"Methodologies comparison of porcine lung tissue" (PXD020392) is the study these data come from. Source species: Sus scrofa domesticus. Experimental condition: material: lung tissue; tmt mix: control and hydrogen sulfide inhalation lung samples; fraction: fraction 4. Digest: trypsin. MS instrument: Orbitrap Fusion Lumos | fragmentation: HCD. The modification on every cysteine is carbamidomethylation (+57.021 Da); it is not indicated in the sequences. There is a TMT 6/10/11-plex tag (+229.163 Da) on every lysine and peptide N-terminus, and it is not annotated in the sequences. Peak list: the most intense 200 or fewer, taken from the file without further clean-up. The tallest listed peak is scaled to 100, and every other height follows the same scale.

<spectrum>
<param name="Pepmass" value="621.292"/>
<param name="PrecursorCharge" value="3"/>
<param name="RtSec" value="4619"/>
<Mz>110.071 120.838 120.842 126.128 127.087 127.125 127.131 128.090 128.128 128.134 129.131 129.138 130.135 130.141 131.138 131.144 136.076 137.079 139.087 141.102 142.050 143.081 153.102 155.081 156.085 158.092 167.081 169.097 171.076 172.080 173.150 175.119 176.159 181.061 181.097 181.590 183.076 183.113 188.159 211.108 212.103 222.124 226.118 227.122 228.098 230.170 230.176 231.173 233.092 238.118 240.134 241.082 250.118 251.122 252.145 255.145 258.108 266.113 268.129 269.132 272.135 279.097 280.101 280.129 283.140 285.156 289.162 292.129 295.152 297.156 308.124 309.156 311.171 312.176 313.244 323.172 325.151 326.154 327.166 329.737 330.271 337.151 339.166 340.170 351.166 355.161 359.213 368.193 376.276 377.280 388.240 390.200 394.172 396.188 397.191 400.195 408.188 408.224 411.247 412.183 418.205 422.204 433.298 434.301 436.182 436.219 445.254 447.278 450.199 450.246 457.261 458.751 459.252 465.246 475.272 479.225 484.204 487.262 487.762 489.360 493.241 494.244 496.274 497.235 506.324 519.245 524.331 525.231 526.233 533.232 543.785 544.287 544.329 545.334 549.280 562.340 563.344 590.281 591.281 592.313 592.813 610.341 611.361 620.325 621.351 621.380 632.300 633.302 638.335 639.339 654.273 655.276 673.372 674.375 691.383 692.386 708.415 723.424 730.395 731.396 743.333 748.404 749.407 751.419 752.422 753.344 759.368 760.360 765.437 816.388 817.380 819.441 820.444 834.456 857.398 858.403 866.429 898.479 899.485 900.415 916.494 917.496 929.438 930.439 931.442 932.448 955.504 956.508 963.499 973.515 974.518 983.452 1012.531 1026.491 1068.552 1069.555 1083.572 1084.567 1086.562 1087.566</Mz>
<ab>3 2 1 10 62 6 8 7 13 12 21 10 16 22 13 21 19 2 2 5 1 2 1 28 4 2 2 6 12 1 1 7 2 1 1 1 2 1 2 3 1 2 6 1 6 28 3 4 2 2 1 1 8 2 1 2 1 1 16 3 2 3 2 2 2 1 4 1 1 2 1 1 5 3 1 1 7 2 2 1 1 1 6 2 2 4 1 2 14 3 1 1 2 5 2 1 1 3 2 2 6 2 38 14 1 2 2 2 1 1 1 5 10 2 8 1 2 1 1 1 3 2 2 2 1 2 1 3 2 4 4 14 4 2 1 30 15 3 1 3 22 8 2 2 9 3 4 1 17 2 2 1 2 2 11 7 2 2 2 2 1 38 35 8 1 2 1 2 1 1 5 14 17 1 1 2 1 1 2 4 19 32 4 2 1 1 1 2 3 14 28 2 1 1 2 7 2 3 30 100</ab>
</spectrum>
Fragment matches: 175.12 y1; 289.16 y2; 418.21 y3; 533.23 y4; 632.30 y5; 760.36 y6; 817.38 y7; 388.24 b2; 475.27 b3; 638.34 b4; 751.42 b5; 158.09 y1-NH3; 272.14 y2-NH3; 400.20 y3-H2O; 743.33 y6-NH3; 900.42 y8-CH4SO; 457.26 b3-H2O; 834.46 b6-CH4SO; 447.28 a3; 610.34 a4; 723.42 a5; 136.08 Imm-Y; 230.17 intact tag; 126.13 reporter; 127.13 reporter; 127.13 reporter; 128.13 reporter; 128.13 reporter; 129.13 reporter; 129.14 reporter; 130.14 reporter; 130.14 reporter; 131.14 reporter; 131.14 reporter; 137.08 Imm-Y iso1; 231.17 intact tag iso1; 633.30 y5 iso1; 639.34 b4 iso1; 752.42 b5 iso1
Peptide matches:
* GTSYLM[Oxidation]M[Oxidation]GQVDENR, probability 90%
Modified residues: oxidation on M6 and oxidation on M7; Formula: C73[13C]4H125N20[15N]O28S2; Explained intensity: 25%; Cleavages seen: 11 of 13; Residues the ladder does not order: G1-T2